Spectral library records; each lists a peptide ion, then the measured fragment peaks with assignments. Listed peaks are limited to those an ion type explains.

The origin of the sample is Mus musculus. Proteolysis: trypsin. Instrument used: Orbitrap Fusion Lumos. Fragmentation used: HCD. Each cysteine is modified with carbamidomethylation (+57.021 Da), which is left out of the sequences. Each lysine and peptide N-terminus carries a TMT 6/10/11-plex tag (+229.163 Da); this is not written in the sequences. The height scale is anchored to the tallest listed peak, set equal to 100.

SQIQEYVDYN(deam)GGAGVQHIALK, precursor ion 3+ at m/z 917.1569
136.076 29 imm Y
223.155 11 HI-CO internal
230.170 24 intact tag
251.150 7 HI internal
317.202 8 b1
376.276 42 y1
417.266 6 a2
445.261 32 b2
489.360 35 y2
530.351 13 a3
558.345 29 b3
560.397 100 y3
658.409 5 a4
673.481 53 y4
686.404 34 b4
787.452 11 a5
810.540 33 y5
815.446 75 b5
921.573 10 y6-NH3
938.599 12 y6
950.514 10 a6
978.509 52 b6
1077.578 30 b7
1094.689 5 y8
1192.604 48 b8
1279.769 5 y11
1355.668 6 b9
1470.694 13 b10
1471.698 16 b10 isotope
1584.735 5 b12
1585.741 7 b12 isotope
1712.795 6 b14
1713.798 9 b14 isotope
Assignment confidence: 0.99